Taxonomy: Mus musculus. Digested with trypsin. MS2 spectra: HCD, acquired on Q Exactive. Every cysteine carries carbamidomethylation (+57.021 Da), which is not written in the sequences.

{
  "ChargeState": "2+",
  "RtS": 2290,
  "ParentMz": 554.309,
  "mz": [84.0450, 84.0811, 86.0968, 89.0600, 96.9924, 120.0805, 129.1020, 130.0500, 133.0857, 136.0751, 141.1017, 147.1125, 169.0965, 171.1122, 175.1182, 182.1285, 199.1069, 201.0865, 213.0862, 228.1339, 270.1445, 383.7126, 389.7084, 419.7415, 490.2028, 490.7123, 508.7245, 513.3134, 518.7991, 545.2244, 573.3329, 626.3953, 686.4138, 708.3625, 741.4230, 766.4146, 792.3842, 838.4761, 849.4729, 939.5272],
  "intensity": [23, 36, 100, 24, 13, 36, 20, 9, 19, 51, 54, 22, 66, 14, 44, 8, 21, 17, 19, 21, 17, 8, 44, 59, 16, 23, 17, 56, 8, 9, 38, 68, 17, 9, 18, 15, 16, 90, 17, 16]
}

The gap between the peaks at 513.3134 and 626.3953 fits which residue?
They sit 113.0819 apart, and that matches leucine or isoleucine (L/I) (residue mass 113.0841).

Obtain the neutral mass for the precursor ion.
1106.603 Da = 2 × (m/z − 1.00728).

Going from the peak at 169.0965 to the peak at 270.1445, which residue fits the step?
The two peaks differ by 101.0480; this matches threonine (T), residue mass 101.0477.

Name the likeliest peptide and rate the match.
APTPDLPIQR
Confidence in the match: 0.99
Other candidates: none

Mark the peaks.
mz,ion
175.1182,y1
513.3134,y4
626.3953,y5
741.4230,y6
838.4761,y7
419.7415,y7(2+)
939.5272,y8
169.0965,b2
270.1445,b3
141.1017,a2
171.1122,PT-CO internal
199.1069,PT internal
213.0862,PD internal
84.0450,immonium Q-NH3
86.0968,immonium L/I

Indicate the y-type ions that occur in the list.
y1, y4, y5, y6, y7 and y8.

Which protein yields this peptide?
Immunoglobulin superfamily DCC subclass member 4 (Igdcc4, Q9EQS9), residues 737 to 746.